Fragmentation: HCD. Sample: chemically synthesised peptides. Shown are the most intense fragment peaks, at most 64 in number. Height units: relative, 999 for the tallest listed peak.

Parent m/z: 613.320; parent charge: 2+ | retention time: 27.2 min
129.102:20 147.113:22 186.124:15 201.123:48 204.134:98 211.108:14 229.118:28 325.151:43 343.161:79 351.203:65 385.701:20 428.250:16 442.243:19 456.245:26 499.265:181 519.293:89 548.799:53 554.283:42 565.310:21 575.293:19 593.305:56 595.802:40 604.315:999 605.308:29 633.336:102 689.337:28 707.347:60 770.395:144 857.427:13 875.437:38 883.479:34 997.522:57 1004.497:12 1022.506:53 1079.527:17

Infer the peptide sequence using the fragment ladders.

Precursor m/z 613.320 at 2+ works out to 1224.625 Da neutral mass.

Series: y; read from: C-terminus; start: water plus a proton (19.018):
y1 147.113: +128.095 = K
y2 204.134: +57.021 = G
y3 351.203: +147.069 = F
y5 519.293: +168.090 = a gap that could be A + P
y6 633.336: +114.043 = N
y7 770.395: +137.059 = H
y8 883.479: +113.084 = L/I
y9 997.522: +114.043 = N
Subtracting the last y ion from MH+: 228.11 = a gap that could be D + L/I, or E + V, or M + P

Reading from the N-terminal end, the b series starts at a proton (1.007):
b2 229.118: +228.111 = a gap that could be D + L/I, or E + V, or M + P
b3 343.161: +114.043 = N
b4 456.245: +113.084 = L/I
b5 593.305: +137.060 = H
b6 707.347: +114.042 = N
b8 875.437: +168.090 = a gap that could be A + P
b9 1022.506: +147.069 = F
b10 1079.527: +57.021 = G
Final b -> MH+ less water: 128.10 = K

Partial sequence: [228.111]NLHN[168.090]FGK. Leu and Ile weigh the same, so both are written L.

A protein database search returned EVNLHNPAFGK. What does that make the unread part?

228.111 Da is EV, whose residues add up to 228.111.
168.090 Da is PA, whose residues add up to 168.090.
Peptide mass: 1224.625 Da (calculated).

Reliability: 99%
Ions assigned: {"147.113": "y1", "204.134": "y2", "351.203": "y3", "519.293": "y5", "633.336": "y6", "770.395": "y7", "385.701": "y7^2", "883.479": "y8", "442.243": "y8^2", "997.522": "y9", "499.265": "y9^2", "548.799": "y10^2", "229.118": "b2", "343.161": "b3", "456.245": "b4", "593.305": "b5", "707.347": "b6", "875.437": "b8", "1022.506": "b9", "1079.527": "b10", "129.102": "y1-H2O", "186.124": "y2-H2O", "211.108": "b2-H2O", "325.151": "b3-H2O", "575.293": "b5-H2O", "689.337": "b6-H2O", "857.427": "b8-H2O", "1004.497": "b9-H2O", "201.123": "a2", "428.250": "a4", "565.310": "a5", "604.315": "precursor-H2O^2"}